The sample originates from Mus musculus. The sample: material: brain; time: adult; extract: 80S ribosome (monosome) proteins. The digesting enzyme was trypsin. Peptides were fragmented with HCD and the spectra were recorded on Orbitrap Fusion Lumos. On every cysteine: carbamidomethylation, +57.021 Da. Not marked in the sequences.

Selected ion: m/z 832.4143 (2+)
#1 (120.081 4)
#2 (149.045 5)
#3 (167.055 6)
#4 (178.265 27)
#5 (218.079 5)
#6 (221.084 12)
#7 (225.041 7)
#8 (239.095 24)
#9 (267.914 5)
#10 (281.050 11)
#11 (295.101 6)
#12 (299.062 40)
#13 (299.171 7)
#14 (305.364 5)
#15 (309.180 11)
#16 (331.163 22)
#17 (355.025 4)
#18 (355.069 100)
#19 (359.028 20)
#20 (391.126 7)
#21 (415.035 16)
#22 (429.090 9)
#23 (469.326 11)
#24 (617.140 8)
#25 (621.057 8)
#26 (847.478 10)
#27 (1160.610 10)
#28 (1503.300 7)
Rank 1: CTELNQAWTSLGKR
Match confidence: 0.60
Precursor neutral mass: 1662.814 Da
Ions assigned:
mz,ion
391.126,b3
847.478,y7
1160.610,y10